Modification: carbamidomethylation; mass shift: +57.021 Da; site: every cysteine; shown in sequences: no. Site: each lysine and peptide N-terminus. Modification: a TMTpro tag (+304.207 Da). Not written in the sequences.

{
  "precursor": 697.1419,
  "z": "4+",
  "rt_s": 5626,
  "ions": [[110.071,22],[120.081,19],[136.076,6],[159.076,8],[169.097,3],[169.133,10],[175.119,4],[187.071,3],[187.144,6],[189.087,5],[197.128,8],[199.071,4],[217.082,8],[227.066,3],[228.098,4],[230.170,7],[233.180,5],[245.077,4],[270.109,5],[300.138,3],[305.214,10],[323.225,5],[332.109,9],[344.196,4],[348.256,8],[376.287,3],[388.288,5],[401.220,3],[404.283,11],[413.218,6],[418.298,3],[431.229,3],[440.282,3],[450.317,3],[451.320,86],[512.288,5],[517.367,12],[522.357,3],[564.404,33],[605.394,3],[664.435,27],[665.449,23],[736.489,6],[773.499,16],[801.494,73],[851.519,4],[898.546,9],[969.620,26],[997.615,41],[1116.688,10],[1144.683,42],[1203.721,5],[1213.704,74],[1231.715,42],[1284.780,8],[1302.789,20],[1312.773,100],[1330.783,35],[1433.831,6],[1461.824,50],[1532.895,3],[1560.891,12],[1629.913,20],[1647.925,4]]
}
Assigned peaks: immonium H = 110.071, immonium F = 120.081, internal SA = 159.076, internal PV-CO = 169.133, internal DA = 187.071, internal SE-CO = 189.087, internal PV = 197.128, internal SE-H2O = 199.071, internal SE = 217.082, internal ED-H2O = 227.066, internal ED = 245.077, intact tag = 305.214, internal SED = 332.109, internal PVF = 344.196, a1 = 376.287, b1 = 404.283, internal PVFS = 431.229, y1 = 451.320, b2 = 517.367, y2 = 564.404, b3 = 664.435, y3 = 665.449, y4 = 736.489, a4 = 773.499, b4 = 801.494, y5 = 851.519, b5 = 898.546, a6 = 969.620, b6 = 997.615, a7 = 1116.688, b7 = 1144.683, a8 = 1203.721, b8-H2O = 1213.704, b8 = 1231.715, a9 = 1302.789, b9-H2O = 1312.773, b9 = 1330.783, a10 = 1433.831, b10 = 1461.824, a11 = 1532.895, b11 = 1560.891, b12-H2O = 1629.913, b12 = 1647.925
Leading candidate: VIFHPVFSVMVSASEDATIK, 0.99
Calculated mass: 2784.5381 Da
Precursor error: +0.1 ppm
Explained intensity: 90%
Bond coverage: 17 of 19
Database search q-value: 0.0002
Precursor neutral mass: 2784.538 Da

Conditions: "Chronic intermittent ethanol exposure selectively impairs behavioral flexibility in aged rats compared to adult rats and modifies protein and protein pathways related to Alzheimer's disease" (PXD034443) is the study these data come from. The origin of the sample is Rattus norvegicus. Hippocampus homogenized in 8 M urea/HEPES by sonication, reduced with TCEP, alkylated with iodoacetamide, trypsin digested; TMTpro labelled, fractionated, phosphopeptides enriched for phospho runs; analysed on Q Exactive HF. Recorded for this sample: material: hippocampus; time: aged (70 weeks old at start); tmt mix: ethanol gavage and water gavage rats; fraction: 21. The sample was digested using trypsin. Instrument used: Q Exactive HF.